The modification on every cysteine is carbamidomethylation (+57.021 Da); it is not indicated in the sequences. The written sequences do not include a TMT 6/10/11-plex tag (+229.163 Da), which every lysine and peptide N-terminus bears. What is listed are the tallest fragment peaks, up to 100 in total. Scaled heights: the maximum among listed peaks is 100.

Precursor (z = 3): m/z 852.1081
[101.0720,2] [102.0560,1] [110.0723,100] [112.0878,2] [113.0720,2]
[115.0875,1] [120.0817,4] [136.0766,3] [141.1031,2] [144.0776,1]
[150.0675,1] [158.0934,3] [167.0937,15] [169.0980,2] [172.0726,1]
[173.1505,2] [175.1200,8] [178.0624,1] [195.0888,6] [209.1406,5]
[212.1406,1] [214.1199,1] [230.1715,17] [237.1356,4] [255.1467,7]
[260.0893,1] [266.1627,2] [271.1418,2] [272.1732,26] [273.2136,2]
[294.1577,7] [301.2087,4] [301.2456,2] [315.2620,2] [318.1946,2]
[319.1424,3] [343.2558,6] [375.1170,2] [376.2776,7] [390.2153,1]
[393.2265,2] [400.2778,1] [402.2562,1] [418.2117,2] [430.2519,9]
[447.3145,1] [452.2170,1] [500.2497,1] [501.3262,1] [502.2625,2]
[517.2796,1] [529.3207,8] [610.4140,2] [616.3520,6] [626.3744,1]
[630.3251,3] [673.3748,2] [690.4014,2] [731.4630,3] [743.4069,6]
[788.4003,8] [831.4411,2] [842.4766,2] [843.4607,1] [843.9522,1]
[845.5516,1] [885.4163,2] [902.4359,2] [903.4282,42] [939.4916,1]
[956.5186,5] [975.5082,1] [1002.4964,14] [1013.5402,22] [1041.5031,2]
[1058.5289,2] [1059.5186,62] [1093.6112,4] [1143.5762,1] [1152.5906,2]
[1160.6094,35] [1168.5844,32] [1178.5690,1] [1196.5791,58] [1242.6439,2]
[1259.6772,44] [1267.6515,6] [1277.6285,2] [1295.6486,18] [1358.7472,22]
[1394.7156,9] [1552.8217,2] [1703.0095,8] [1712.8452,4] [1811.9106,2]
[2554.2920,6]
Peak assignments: y1 +R (175.1200), y2 +P (272.1732), y4 +TE (502.2625), y5 +Q (630.3251), y6 +I (743.4069), y7 +V (842.4766), y8 +N (956.5186), y9 +G (1013.5402), y10 +F (1160.6094), y11 +V (1259.6772), y12 +V (1358.7472), y14 +GH (1552.8217), b1 +A (301.2087), b2 +Q(deam) (430.2519), b3 +V (529.3207), b4 +S (616.3520), b5 +G (673.3748), b6 +D (788.4003), b7 +D (903.4282), b8 +V (1002.4964), b9 +G (1059.5186), b10 +H (1196.5791), b11 +V (1295.6486), b12 +V (1394.7156), b15 +FGN (1712.8452), b16 +V (1811.9106), y1-NH3 (158.0934), y2-NH3 (255.1467), y8-NH3 (939.4916), y10-NH3 (1143.5762), y11-NH3 (1242.6439), b7-H2O (885.4163), b9-H2O (1041.5031), b10-H2O (1178.5690), b11-H2O (1277.6285), a1 (273.2136), a2 (402.2562), a3 (501.3262), a10 (1168.5844), a11 (1267.6515), internal-GN-CO (144.0776), internal-GH-CO (167.0937), internal-GN (172.0726), internal-GH (195.0888), internal-HV-CO (209.1406), internal-NV (214.1199), internal-HV (237.1356), internal-SGD (260.0893), internal-GNV (271.1418), internal-VGH (294.1577), internal-FGN (319.1424), internal-SGDD (375.1170), internal-VGHV (393.2265), internal-VFGN (418.2117), immonium Q (101.0720), immonium E (102.0560), immonium H (110.0723), immonium R-NH3 (112.0878), immonium F (120.0817), tag ion (230.1715)
Candidates, best first:
#1 AQ(deam)VSGDDVGHVVFGNVIQTEPR: near certain
Precursor error: -0.1 ppm; Protein: Beta-ketothiolase BktB (bktB, Q0KBP1); Species: Cupriavidus necator; Precursor neutral mass: 2553.302 Da; Residues whose order the peaks leave open: T19-E20

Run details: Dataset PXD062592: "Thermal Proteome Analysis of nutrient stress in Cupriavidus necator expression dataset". The specimen is from Cupriavidus necator H16. Recorded for this sample: strain: H16; material: cells. Cleaved with trypsin. For these measurements the instrument was Q Exactive. Fragment m/z values are singly charged equivalents where a charge could be assigned, and as recorded otherwise.